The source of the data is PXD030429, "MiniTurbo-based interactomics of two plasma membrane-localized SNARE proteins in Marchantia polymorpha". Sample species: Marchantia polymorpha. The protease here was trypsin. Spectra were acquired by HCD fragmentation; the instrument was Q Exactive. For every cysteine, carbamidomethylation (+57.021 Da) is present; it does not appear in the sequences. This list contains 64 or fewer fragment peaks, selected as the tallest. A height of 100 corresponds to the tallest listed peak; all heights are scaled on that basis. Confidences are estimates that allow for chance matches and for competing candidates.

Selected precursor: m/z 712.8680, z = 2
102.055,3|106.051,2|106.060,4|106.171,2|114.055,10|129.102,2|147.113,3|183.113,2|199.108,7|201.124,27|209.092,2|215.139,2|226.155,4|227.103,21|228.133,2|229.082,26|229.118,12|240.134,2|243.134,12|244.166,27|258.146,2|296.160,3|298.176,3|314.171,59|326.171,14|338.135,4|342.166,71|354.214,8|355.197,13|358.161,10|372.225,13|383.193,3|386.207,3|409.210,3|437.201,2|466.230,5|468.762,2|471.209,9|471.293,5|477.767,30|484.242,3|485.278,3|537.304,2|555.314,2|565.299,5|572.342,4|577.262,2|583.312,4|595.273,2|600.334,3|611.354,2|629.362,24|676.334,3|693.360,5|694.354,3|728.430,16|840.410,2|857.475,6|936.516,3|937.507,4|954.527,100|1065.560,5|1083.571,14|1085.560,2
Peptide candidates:
* [+42.0106]-ADIEPEVGTVQPK (confidence 0.99)
Chemical formula: C62H101N15O23; Mass error: +1.4 ppm; Share of listed intensity explained: 91%; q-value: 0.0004; Order not shown by the fragments: none
Fragment annotation:
- 102.055: imm. E
- 114.055: b_1
- 129.102: y_1-H2O
- 147.113: y_1
- 183.113: int TV-H2O
- 199.108: int EP-CO
- 201.124: int TV
- 209.092: int EP-H2O
- 215.139: int IE-CO
- 226.155: y_2-H2O
- 227.103: int EP
- 228.133: int VQ
- 229.082: b_2
- 229.118: int DI
- 240.134: int VGT-H2O
- 243.134: int IE
- 244.166: y_2
- 258.146: int VGT
- 314.171: a_3
- 326.171: int PEV
- 342.166: b_3
- 354.214: y_3-H2O
- 355.197: y_3-NH3
- 358.161: int DIE
- 372.225: y_3
- 383.193: int PEVG
- 386.207: int GTVQ
- 468.762: y_9-H2O++
- 471.209: b_4
- 471.293: y_4
- 477.767: y_9++
- 484.242: int PEVGT
- 555.314: y_5-NH3
- 572.342: y_5
- 583.312: int PEVGTV
- 611.354: y_6-H2O
- 629.362: y_6
- 728.430: y_7
- 857.475: y_8
- 936.516: y_9-H2O
- 937.507: y_9-NH3
- 954.527: y_9
- 1065.560: y_10-H2O
- 1083.571: y_10